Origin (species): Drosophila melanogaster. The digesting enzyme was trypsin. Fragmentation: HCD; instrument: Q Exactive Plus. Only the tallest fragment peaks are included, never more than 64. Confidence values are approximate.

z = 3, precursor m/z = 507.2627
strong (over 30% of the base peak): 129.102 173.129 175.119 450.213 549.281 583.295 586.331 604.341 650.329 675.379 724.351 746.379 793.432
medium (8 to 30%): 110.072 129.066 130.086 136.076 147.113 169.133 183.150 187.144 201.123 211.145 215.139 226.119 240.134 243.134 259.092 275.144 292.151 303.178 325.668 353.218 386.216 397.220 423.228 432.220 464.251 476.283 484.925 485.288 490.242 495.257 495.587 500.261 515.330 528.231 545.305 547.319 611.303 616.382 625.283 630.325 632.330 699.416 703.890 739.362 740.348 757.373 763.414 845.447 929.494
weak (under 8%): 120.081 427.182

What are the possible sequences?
{"QKLEEELTVM(+15.99)QR": "99%"}

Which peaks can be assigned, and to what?
m/z 175.119: y1
m/z 303.178: y2
m/z 450.213: y3
m/z 549.281: y4
m/z 275.144: y4^2
m/z 650.329: y5
m/z 325.668: y5^2
m/z 763.414: y6
m/z 757.373: b6
m/z 386.216: y3-CH4SO
m/z 586.331: y5-CH4SO
m/z 699.416: y6-CH4SO
m/z 240.134: b2-NH3
m/z 120.081: b2-H2O^2
m/z 353.218: b3-NH3
m/z 611.303: b5-NH3
m/z 739.362: b6-H2O
m/z 740.348: b6-NH3
Looks chimeric with: TPAEEPVPLPSHSR, 3+, precursor 506.26. Ions: b5 528.231, y5 583.295, b6 625.283, b7 724.351, y7 793.432